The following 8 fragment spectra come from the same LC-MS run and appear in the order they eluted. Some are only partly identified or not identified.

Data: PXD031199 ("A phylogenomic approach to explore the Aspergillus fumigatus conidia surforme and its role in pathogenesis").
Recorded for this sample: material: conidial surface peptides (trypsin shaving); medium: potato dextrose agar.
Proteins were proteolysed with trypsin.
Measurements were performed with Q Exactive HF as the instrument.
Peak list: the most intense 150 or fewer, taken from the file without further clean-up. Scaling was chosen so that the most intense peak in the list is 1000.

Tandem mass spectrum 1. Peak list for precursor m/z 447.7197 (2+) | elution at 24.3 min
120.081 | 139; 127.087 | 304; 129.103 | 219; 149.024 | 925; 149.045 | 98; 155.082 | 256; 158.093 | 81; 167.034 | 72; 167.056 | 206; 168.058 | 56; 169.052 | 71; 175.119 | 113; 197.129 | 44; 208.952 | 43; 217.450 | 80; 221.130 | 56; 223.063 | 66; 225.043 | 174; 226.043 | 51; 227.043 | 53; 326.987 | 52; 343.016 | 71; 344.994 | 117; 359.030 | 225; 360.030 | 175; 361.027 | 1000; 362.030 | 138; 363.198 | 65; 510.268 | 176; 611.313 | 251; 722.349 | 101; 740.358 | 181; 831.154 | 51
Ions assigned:
Imm-F	120.081
a2	127.087
b2	155.082
y1-NH3	158.093
y1	175.119
y3	363.198
y4	510.268
y5	611.313
y6-H2O	722.349
y6	740.358
ID: GPETFTSR, 99%

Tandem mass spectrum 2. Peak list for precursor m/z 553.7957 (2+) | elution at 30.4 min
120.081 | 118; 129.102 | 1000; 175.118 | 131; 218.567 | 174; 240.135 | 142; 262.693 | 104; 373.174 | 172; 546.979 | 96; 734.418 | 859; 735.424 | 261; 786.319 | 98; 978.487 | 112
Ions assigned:
y1	175.118
b2-H2O	240.135
b3	373.174
y6	734.418
y6 isotope	735.424
y8	978.487
ID: KEDPVTYVR, 85%

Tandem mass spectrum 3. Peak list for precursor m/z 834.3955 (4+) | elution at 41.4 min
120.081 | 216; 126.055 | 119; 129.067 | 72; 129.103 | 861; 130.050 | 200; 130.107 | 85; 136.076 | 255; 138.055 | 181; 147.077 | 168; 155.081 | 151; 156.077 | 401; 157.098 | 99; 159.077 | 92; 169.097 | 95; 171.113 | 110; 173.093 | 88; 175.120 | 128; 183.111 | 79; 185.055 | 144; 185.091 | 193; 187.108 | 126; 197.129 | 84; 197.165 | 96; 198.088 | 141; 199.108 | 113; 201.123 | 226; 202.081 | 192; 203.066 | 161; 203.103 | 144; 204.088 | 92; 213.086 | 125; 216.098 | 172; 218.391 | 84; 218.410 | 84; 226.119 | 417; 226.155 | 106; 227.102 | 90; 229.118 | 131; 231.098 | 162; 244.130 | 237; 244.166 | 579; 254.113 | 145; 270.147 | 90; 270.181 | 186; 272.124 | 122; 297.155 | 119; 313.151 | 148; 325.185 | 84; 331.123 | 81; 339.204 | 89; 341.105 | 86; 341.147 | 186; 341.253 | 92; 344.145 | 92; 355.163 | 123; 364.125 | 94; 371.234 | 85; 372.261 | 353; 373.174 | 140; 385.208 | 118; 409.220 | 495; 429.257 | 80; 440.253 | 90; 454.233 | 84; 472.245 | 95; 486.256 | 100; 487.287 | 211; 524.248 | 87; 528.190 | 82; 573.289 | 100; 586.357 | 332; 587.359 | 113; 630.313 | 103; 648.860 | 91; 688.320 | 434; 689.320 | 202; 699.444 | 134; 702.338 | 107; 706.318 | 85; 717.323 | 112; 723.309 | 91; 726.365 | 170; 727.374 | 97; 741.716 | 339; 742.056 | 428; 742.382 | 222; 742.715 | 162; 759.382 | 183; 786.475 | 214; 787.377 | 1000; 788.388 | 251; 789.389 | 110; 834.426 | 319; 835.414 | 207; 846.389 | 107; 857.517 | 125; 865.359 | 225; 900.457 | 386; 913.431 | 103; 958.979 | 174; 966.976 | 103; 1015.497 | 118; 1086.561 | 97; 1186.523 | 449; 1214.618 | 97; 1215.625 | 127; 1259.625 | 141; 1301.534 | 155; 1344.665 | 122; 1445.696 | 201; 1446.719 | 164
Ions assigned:
y1-H2O	129.103
y1-H2O isotope	130.107
y2-H2O	226.155
y2	244.166
internal SPS-H2O	254.113
internal SPS	272.124
internal IDD	344.145
b3	371.234
y3	372.261
internal PSST	373.174
y8++	429.257
internal VDKP	440.253
internal PSSTV	472.245
b4	486.256
y4	487.287
b5	573.289
y5	586.357
y5 isotope	587.359
b6	688.320
b6 isotope	689.320
y6	699.444
y7	786.475
b7	787.377
y8	857.517
b8	900.457
y18++	958.979
b9	1015.497
y10	1086.561
y11	1215.625
y12	1344.665
y13	1445.696
ID: KLEDSDVIDDSNSPSSTVTEENN[Deamidated]ASIVDKPK, 60%; KLEDSDVIDDSNSPSSTVTEEN[Deamidated]NASIVDKPK, 40%
The doubt is over which residue is modified.

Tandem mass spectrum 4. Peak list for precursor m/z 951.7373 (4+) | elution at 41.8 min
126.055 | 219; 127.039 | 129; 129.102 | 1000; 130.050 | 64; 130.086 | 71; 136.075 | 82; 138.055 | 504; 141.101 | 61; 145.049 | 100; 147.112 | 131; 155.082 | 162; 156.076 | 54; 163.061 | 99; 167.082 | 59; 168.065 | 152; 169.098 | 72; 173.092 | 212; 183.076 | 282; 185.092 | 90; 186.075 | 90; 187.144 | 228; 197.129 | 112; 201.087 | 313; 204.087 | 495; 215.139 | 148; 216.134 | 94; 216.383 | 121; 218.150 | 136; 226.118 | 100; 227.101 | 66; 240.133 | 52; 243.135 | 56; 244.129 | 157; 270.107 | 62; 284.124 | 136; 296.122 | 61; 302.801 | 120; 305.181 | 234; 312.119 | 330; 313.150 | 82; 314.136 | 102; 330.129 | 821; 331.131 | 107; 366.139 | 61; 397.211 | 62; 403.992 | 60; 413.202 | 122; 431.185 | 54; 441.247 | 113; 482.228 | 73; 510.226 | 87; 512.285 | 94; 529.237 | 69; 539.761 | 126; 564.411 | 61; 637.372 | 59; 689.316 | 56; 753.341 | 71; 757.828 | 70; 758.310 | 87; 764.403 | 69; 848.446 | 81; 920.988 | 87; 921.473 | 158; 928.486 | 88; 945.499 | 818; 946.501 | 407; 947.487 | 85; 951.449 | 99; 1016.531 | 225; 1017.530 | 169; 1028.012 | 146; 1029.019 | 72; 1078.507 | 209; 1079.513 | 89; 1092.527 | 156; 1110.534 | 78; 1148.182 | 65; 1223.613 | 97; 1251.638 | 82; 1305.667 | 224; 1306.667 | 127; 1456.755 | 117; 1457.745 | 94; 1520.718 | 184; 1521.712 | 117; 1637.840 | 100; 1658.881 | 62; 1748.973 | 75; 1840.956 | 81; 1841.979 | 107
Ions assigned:
y1-H2O	129.102
y1-NH3	130.086
y1	147.112
a2	173.092
b2-H2O	183.076
b2	201.087
y2	218.150
internal PAG	226.118
internal APA	240.133
internal GPD	270.107
internal DAP	284.124
internal PSE-H2O	296.122
y3	305.181
b3-H2O	312.119
internal PAGS	313.150
internal PSE	314.136
b3	330.129
b3 isotope	331.131
internal PSEV	413.202
internal PAGSK	441.247
internal PAGSKA	512.285
y17++	764.403
y9	848.446
y10	945.499
y10 isotope	946.501
y11	1016.531
y11 isotope	1017.530
y22++	1028.012
y16	1456.755
b14	1520.718
b14 isotope	1521.712
ID: EAEIPPERETVGPDVKPSEVDAPAGSKAPSGANTISAK as its M+2 isotope, 90%

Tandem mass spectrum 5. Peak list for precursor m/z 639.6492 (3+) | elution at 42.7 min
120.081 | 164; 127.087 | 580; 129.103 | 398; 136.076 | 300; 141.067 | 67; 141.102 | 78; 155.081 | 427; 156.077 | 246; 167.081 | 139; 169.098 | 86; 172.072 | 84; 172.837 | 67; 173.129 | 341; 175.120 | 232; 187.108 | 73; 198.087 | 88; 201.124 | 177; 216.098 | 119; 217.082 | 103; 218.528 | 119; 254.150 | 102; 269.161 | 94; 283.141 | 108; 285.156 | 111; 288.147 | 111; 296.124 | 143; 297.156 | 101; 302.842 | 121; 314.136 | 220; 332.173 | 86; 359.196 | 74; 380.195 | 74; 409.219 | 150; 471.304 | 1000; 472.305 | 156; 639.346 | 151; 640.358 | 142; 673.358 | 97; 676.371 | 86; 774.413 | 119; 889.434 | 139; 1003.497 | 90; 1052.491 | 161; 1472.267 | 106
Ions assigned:
a2	127.087
Imm-Y	136.076
internal PA-CO	141.102
b2	155.081
internal PA	169.098
internal GN	172.072
y1	175.120
internal SE	217.082
y5-NH3++	285.156
internal PSE-H2O	296.124
internal PSE	314.136
y4	471.304
y4 isotope	472.305
y6	673.358
y7	774.413
y8	889.434
y9	1052.491
ID: GPPSEIGNLYDTSDPAKR, 90%

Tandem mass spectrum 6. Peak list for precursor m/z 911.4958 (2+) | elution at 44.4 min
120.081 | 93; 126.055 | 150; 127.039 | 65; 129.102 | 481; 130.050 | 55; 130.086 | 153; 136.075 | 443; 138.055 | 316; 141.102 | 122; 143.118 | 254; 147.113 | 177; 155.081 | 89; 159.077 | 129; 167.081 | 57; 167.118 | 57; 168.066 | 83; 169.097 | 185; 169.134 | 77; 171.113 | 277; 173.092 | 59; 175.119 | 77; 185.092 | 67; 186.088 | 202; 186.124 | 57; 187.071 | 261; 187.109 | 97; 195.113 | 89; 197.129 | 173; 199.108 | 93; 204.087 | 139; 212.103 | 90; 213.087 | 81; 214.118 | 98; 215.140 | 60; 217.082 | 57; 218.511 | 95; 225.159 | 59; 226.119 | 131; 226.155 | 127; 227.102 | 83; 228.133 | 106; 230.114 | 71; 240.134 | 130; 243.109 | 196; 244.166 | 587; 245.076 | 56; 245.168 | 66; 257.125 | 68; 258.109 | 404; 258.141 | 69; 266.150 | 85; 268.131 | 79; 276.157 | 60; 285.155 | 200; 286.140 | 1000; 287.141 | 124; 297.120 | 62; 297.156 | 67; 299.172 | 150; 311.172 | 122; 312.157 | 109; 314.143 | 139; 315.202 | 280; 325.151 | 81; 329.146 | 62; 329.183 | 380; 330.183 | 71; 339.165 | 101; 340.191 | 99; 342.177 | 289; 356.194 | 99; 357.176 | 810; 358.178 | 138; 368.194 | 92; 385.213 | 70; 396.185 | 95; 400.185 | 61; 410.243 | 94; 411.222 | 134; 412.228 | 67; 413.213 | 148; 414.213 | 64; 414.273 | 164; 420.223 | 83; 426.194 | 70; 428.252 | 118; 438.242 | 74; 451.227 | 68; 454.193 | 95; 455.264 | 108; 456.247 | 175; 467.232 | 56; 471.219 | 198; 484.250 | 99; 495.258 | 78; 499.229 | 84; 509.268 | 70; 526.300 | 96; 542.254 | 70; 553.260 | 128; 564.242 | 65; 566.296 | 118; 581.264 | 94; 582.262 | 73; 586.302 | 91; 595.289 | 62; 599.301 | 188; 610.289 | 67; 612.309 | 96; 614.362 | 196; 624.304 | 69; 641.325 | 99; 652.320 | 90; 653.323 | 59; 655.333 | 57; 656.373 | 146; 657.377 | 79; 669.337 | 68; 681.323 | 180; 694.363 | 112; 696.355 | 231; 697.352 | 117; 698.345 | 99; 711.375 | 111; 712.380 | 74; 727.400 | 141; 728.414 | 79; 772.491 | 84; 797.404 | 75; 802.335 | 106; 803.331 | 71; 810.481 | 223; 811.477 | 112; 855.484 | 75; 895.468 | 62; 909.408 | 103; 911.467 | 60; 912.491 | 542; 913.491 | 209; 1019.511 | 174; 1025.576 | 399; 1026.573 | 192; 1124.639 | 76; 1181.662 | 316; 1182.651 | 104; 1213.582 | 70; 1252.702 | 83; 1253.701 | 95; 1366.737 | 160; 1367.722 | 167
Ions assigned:
y1-H2O	129.102
y1-NH3	130.086
a2	143.118
y1	147.113
b2	171.113
y2-H2O	226.155
internal AGV	228.133
internal NAG	243.109
y2	244.166
y2 isotope	245.168
internal GQA	257.125
internal ADA	258.109
b3-H2O	268.131
internal AVN	285.155
b3	286.140
b3 isotope	287.141
internal LGQ	299.172
internal QAN	314.143
y3	315.202
a4	329.183
a4 isotope	330.183
b4-H2O	339.165
internal NQV	342.177
internal AVNA	356.194
b4	357.176
b4 isotope	358.178
internal DAVN	400.185
internal ANQV	413.213
internal ANQV isotope	414.213
y4	414.273
a5	428.252
b5	456.247
b6-NH3	553.260
b7-NH3	624.304
b7	641.325
y6	656.373
y6 isotope	657.377
b8-NH3	681.323
b8	698.345
y9-NH3	895.468
y10	1025.576
y10 isotope	1026.573
y11	1124.639
y12	1181.662
y13	1252.702
y13 isotope	1253.701
y14	1366.737
ID: VADAVNAGVLGQANQVAPK, 99%

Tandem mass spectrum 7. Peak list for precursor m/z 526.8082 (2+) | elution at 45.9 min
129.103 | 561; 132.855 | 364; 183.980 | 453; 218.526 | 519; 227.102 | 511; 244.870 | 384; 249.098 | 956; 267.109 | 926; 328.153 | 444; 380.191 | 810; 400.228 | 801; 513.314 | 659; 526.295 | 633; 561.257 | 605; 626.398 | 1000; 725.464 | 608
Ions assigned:
b3	328.153
y4	400.228
y5	513.314
y6	626.398
y7	725.464
ID: TPEVLLGAPR, 90%

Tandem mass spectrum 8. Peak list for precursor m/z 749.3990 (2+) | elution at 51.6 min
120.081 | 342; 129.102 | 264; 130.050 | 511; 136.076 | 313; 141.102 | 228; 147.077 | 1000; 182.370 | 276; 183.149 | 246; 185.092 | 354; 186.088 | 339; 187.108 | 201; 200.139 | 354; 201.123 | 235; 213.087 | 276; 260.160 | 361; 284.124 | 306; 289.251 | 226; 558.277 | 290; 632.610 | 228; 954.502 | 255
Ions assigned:
y1-NH3	130.050
y1	147.077
a2	185.092
internal AN	186.088
b2	213.087
y2	260.160
b3	284.124
ID: DPASGKLGDLVANIQ, 90%